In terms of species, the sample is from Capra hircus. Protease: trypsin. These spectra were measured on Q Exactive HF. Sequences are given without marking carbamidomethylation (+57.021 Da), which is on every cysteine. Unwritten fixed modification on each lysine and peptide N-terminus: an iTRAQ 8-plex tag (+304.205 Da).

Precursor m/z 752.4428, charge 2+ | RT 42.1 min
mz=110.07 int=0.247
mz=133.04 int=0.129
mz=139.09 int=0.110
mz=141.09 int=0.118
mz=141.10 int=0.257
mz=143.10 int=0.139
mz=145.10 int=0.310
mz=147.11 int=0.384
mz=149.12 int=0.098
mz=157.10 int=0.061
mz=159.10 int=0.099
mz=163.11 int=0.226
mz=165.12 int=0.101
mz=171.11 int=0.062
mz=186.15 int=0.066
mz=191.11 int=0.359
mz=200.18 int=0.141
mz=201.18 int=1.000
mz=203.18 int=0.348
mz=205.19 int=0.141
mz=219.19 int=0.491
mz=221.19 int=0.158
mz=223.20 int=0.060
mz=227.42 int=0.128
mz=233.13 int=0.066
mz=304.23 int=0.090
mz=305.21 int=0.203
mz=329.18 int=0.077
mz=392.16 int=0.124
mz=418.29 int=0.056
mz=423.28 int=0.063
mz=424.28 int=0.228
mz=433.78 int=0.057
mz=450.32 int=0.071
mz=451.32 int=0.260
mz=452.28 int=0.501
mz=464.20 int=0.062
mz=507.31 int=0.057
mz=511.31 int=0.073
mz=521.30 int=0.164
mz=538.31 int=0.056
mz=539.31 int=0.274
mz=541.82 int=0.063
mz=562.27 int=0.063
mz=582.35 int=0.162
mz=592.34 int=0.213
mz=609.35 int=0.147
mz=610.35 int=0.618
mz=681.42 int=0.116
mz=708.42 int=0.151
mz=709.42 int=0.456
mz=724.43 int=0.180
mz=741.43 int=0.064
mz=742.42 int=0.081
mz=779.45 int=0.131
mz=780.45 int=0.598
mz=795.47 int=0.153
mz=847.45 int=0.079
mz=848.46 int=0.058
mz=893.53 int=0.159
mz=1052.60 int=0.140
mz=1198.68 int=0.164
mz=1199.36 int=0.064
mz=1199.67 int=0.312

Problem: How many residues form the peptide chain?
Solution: 8 residues.

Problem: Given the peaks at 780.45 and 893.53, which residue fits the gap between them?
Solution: The separation is 113.08, consistent with leucine or isoleucine (L/I) at residue mass 113.08.

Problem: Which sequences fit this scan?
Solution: FSAVALCK
Estimated probability: 0.99
Runners-up: none

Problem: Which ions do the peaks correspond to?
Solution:
133.04  C(cam) immonium
305.21  intact tag
329.18  int. SAVA
424.28  a_1+
452.28  b_1+
511.31  a_2+
521.30  b_2-H2O+
539.31  b_2+
582.35  a_3+
592.34  b_3-H2O+
610.35  b_3+
681.42  a_4+
709.42  b_4+
724.43  y_3+
780.45  b_5+
795.47  y_4+
893.53  b_6+
1052.60  y_7+

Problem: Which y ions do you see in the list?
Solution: y3, y4 and y7.

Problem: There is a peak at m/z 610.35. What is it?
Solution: m/z 610.35 is labelled b_3+, which refers to the first 3 residues (FSA), charge 1+.

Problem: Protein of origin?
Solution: ubiquitinyl hydrolase 1 (UCHL1, A0A452F7W2), residues 239 to 246.

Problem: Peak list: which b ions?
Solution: b1, b2, b3, b4, b5 and b6.